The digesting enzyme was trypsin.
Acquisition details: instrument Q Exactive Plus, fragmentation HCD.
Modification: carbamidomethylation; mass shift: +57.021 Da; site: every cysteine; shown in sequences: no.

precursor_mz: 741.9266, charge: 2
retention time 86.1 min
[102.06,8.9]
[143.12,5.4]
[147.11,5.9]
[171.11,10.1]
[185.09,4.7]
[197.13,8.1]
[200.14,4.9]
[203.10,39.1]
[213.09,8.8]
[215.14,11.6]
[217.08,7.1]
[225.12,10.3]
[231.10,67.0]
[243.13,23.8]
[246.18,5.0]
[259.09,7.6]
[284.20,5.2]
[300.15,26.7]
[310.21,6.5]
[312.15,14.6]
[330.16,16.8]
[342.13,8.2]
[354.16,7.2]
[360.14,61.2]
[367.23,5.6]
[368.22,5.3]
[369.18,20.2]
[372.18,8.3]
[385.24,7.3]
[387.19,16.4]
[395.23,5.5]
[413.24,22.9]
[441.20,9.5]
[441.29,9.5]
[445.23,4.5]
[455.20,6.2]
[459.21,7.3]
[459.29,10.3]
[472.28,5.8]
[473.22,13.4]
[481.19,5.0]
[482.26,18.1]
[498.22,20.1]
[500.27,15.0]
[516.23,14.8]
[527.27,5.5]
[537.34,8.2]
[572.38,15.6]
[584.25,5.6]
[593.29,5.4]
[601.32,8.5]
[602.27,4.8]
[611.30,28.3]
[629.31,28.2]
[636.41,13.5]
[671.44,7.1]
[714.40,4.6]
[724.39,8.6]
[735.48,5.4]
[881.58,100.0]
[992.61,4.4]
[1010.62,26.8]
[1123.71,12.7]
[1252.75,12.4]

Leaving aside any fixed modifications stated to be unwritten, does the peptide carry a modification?
Yes, it is modified: deamidation on Q5.

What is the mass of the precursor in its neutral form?
Applying (m/z − 1.00728) × 2 yields 1481.839 Da.

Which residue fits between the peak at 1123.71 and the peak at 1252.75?
gap=129.04; residue=glutamate (E); residue mass=129.04

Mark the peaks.
147.11: y1 +K, 246.18: y2 +V, 459.29: y4 +NV, 572.38: y5 +L, 671.44: y6 +V, 881.58: y8 +PL, 441.29: y8^2+, 1010.62: y9 +Q[Deamidated], 1123.71: y10 +L, 1252.75: y11 +E, 231.10: b2 +TE, 360.14: b3 +E, 473.22: b4 +L, 602.27: b5 +Q[Deamidated], 213.09: b2-H2O, 342.13: b3-H2O, 584.25: b5-H2O, 203.10: a2, 445.23: a4, 215.14: int(EL-CO), 225.12: int(EL-H2O), 243.13: int(EL), 259.09: int(EE), 310.21: int(PLV), 354.16: int(EEL-H2O), 372.18: int(EEL), 537.34: int(PLVLN), 636.41: int(PLVLNV), 102.06: imm. E

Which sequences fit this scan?
TEELQ[Deamidated]PLVLNVVK
Probability correct: 0.99

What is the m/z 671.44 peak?
Ion: y6. m/z: 671.44. Corresponds to the last 6 residues (VLNVVK), charge 1+.

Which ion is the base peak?
m/z 881.58 represents y8, namely the last 8 residues (PLVLNVVK), charge 1+.